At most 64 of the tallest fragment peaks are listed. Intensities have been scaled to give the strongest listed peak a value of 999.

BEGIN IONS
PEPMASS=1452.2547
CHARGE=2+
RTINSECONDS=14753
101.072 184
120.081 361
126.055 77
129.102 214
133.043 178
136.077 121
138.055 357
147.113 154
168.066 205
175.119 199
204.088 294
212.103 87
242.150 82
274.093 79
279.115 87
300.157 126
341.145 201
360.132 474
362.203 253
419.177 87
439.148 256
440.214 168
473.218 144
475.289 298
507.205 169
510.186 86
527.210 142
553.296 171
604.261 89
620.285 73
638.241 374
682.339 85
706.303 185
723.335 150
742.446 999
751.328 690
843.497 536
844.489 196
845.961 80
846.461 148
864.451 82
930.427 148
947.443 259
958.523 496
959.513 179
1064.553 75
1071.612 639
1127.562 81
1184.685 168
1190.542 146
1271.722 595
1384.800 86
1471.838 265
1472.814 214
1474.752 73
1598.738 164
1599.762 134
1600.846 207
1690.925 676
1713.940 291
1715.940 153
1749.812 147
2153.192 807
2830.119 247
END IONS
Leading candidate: FMC[Carbamidomethyl]AQLPN[Deamidated]QVLESISIIDTPGILSGAK
Conf.: low
Could also be: FMC[Carbamidomethyl]AQLPNQ[Deamidated]VLESISIIDTPGILSGAK [very low]
From protein: EH domain-containing protein 2 (EHD2, Q9NZN4)
Protein positions: 136-162
Observed mass: 2902.495 Da
Interpreted peaks under the best match:
Imm-Q: 101.07
Imm-F: 120.08
y1-H2O: 129.10
Imm-C(cam): 133.04
y1: 147.11
internal QL: 242.15
b2: 279.12
internal PN[Deamidated]Q: 341.15
internal C[Carbamidomethyl]AQ: 360.13
y4: 362.20
b3: 439.15
internal PN[Deamidated]QV: 440.21
internal C[Carbamidomethyl]AQL: 473.22
y5: 475.29
b4: 510.19
internal PN[Deamidated]QVL: 553.30
b5: 638.24
internal PN[Deamidated]QVLE: 682.34
a6: 723.34
y8: 742.45
b6: 751.33
y9: 843.50
y10: 958.52
y11: 1071.61
y12: 1184.69
b10: 1190.54
y13: 1271.72
y14: 1384.80
y15: 1471.84
y17: 1713.94
y21: 2153.19

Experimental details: The sample under study is from Homo sapiens. Precursors were fragmented using HCD.